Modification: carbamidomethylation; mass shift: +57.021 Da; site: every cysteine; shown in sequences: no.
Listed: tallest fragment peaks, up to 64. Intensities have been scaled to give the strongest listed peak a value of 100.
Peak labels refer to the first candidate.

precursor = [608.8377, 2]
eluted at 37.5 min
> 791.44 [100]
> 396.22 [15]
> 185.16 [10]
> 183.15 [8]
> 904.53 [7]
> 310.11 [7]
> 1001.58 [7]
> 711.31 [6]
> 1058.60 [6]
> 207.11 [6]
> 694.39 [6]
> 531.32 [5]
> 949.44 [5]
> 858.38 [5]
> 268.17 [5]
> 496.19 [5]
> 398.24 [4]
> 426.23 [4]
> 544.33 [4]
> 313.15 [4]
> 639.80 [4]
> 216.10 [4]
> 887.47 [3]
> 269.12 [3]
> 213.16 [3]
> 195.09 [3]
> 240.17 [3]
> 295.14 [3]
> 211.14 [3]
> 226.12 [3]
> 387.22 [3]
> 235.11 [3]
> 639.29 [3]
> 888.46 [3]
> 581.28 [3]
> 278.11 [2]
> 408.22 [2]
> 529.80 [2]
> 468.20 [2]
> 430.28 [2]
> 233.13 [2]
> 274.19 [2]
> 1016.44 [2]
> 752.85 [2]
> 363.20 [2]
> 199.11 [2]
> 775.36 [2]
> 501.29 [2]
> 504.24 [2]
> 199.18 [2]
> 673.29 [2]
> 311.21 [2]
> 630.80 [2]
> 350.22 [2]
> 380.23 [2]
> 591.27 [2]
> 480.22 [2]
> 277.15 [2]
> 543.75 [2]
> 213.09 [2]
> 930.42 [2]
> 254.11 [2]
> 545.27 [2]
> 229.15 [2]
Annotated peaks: y4 (430.28), y5 +T (531.32), y6 +Y (694.39), y7 +P (791.44), y7 2+ (396.22), y8 +L (904.53), y9 +P (1001.58), y9 2+ (501.29), y10 +G (1058.60), y10 2+ (529.80), b3 +SAG (216.10), b4 +P (313.15), b5 +L (426.23), y7-H2O 2+ (387.22), b4-H2O (295.14), b5-H2O (408.22), a5 (398.24), internal PL-CO (183.15), internal PL (211.14), internal AGP (226.12), internal GPL (268.17), internal PYTAA (504.24)
Assignment: SAGPLPYTAALR (confident)
Mods: none | Molecular formula: C55H89N15O16 | Calculated mass: 1215.6612 Da | Precursor mass error: -0.3 ppm | Backbone bonds with an ion: 7 of 11 | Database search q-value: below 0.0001 | Protein's organism: Chaetomium thermophilum | Order taken from the database: S1-A2, A9-R12

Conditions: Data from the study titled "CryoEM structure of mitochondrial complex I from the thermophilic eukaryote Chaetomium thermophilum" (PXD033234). The sample was taken from Thermochaetoides thermophila. Sample conditions: material: purified mitochondrial complex I. The digestion used trypsin. Peptides were fragmented with HCD and the spectra were recorded on Orbitrap Fusion Lumos.